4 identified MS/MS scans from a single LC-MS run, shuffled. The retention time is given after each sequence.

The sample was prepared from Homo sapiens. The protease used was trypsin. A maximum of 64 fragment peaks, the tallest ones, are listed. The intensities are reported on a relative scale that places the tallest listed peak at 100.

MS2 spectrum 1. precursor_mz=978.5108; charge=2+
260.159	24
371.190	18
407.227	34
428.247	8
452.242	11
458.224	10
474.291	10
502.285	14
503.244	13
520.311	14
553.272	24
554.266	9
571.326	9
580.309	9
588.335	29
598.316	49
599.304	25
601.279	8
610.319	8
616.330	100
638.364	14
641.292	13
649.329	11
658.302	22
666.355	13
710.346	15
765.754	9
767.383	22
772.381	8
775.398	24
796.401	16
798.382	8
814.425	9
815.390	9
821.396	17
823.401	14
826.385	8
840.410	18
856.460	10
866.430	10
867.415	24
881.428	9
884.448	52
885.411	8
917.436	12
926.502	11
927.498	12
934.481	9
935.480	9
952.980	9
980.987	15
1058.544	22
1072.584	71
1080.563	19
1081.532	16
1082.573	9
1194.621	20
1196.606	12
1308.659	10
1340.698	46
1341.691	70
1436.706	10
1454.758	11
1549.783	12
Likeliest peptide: ISTSLNPGNPVNNQIFLQ (99%)
Peak identities: 260.159 y2, 371.190 b4-H2O, 407.227 y3, 474.291 a5, 502.285 b5, 520.311 y4, 553.272 internal PVNNQ, 588.335 a6, 598.316 b6-H2O, 599.304 b6-NH3, 616.330 b6, 666.355 internal PVNNQI, 866.430 b9-H2O, 867.415 b9-NH3, 884.448 b9, 1072.584 y9, 1080.563 b11, 1194.621 b12, 1308.659 b13, 1340.698 y12, 1341.691 y12 13C, 1436.706 b14, 1454.758 y13, 1549.783 b15
Retention time: 58.5 min

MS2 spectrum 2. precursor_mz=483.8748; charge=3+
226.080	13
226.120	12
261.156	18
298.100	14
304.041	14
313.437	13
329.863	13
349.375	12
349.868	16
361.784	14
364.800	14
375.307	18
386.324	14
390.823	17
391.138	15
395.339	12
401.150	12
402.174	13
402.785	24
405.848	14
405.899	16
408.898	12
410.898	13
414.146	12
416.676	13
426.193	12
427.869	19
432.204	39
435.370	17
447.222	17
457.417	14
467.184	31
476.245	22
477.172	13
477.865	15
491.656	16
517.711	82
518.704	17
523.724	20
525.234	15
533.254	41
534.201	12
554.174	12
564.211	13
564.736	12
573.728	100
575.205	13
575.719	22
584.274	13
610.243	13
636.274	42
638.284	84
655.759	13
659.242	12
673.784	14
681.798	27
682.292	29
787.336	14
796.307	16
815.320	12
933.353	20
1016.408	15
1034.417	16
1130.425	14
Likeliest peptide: SSLQTHC[Carbamidomethyl]C[Carbamidomethyl]SQNK (99%)
Peak identities: 261.156 y2, 467.184 y7(2+), 476.245 y4, 517.711 y8(2+), 636.274 y5, 638.284 y10(2+), 681.798 y11(2+), 796.307 y6, 933.353 y7, 1016.408 y8-H2O, 1034.417 y8
Retention time: 10.5 min

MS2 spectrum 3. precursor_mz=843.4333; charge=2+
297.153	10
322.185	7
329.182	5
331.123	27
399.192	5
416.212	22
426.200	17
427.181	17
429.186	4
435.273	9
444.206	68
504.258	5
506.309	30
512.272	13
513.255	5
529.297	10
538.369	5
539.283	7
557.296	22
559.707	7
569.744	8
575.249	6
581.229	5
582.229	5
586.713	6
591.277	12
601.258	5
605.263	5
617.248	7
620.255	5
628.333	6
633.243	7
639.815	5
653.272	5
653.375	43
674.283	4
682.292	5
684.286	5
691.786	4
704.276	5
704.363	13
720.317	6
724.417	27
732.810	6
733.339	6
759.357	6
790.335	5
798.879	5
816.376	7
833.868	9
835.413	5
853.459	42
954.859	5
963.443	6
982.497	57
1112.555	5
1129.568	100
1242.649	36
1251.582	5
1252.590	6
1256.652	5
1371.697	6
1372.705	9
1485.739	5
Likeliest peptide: ISNELFEEAFAIFR (99%)
Peak identities: 297.153 b3-H2O, 322.185 y2, 331.123 internal SNE, 416.212 a4, 426.200 b4-H2O, 427.181 b4-NH3, 435.273 y3, 444.206 b4, 506.309 y4, 529.297 a5, 539.283 b5-H2O, 557.296 b5, 653.375 y5, 704.363 b6, 724.417 y6, 816.376 b7-NH3, 853.459 y7, 982.497 y8, 1112.555 y9-NH3, 1129.568 y9, 1242.649 y10, 1251.582 b11, 1252.590 b11 13C, 1371.697 y11, 1372.705 y11 13C, 1485.739 y12
Retention time: 72.6 min

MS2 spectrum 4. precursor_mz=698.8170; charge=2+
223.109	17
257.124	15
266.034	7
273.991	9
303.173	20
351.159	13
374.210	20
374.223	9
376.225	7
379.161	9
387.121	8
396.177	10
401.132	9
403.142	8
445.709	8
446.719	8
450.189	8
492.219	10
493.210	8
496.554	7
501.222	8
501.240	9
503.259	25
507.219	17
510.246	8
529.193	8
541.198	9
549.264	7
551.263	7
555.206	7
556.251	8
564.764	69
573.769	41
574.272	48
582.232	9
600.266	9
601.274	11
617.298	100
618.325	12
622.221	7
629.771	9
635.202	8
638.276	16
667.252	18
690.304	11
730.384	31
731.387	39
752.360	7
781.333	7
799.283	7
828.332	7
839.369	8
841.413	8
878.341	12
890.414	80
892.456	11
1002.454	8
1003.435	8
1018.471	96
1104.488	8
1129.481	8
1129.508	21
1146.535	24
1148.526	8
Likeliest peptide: SYQQC[Carbamidomethyl]INEAQR (99%)
Peak identities: 223.109 a2, 257.124 internal QQ, 303.173 y2, 374.210 y3, 379.161 b3, 445.709 y7(2+), 501.222 y8-NH3(2+), 503.259 y4, 507.219 b4, 564.764 y9-H2O(2+), 573.769 y9(2+), 574.272 y9(2+) 13C, 600.266 y5-NH3, 617.298 y5, 667.252 b5, 690.304 p-NH3(2+), 730.384 y6, 890.414 y7, 1018.471 y8, 1129.508 y9-NH3, 1146.535 y9
Retention time: 22.8 min